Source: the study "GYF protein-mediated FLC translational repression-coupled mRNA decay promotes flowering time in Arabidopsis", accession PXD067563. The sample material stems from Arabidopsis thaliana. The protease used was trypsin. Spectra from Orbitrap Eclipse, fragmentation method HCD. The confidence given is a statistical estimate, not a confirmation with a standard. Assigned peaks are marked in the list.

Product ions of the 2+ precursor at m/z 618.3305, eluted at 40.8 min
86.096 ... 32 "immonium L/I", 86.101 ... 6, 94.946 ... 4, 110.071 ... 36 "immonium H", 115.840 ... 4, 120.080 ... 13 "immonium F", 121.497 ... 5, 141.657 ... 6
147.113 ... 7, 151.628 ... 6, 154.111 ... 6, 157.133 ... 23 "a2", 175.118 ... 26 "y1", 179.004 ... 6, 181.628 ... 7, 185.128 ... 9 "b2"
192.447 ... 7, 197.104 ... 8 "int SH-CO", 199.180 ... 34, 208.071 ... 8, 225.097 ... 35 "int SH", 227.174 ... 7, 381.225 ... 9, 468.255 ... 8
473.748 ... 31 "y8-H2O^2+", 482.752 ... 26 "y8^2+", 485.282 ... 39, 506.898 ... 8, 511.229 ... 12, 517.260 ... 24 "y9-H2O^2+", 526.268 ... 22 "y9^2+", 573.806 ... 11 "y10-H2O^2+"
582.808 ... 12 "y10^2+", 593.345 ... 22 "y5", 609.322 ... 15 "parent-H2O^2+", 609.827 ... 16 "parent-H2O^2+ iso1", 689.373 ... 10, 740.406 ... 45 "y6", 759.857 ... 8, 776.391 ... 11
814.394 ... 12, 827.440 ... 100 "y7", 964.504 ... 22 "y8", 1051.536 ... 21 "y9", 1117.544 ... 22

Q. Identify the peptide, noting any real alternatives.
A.
#1 ALSHSFTVFAR (confidence 0.99)

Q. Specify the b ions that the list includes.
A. b2.

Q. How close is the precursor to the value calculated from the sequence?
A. Theoretical m/z = 618.3302, thus error = +0.5 ppm.

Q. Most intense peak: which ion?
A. m/z 827.440: y7, the last 7 residues (SFTVFAR), charge 1+.

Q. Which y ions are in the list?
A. y1, y5, y6, y7, y8, y9 and y10.